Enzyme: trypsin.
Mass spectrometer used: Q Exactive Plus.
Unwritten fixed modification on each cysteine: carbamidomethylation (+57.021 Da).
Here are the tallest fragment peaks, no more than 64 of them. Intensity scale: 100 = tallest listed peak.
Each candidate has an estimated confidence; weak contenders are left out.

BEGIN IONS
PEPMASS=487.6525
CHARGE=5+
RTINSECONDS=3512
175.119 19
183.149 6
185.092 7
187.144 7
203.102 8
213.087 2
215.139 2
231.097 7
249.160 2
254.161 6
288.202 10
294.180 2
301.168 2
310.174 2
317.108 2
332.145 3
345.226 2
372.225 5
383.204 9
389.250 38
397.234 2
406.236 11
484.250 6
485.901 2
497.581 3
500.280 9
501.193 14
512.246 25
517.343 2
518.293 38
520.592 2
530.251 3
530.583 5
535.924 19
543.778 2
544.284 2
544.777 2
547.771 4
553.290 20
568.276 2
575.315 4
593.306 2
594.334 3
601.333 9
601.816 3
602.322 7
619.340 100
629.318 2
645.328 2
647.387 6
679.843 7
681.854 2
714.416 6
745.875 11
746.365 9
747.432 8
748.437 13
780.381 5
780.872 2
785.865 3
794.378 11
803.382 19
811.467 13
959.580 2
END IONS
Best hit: RPEEPPRKDPSSNDPLTETIR
ID confidence: firm
PTMs: none; Elemental formula: C102H168N32O37; Calculated mass: 2433.2248 Da; Precursor error: +0.5 ppm; Residues the ladder does not order: R1-P2, P5-D9, S12-N13
Fragment matches: 175.119 y1, 288.202 y2, 389.250 y3, 518.293 y4, 619.340 y5, 310.174 y5++, 254.161 b2, 383.204 b3, 512.246 b4, 553.290 b9++, 601.816 b10++, 645.328 b11++, 745.875 b13++, 497.581 b13+++, 803.382 b14++, 535.924 b14+++, 568.276 b15+++, 372.225 y3-NH3, 500.280 y4-H2O, 601.333 y5-H2O, 301.168 y5-H2O++, 714.416 y6-H2O, 811.467 y7-H2O, 406.236 y7-H2O++, 544.284 b9-H2O++, 544.777 b9-NH3++, 593.306 b10-NH3++, 679.843 b12-H2O++, 794.378 b14-H2O++, 484.250 p-NH3^5, 185.092 internal PS, 187.144 internal LT-CO, 203.102 internal TE-CO, 213.087 internal DP, 215.139 internal LT, 231.097 internal TE, 317.108 internal SND, 332.145 internal TET, 501.193 internal PSSND, 594.334 internal PPRKD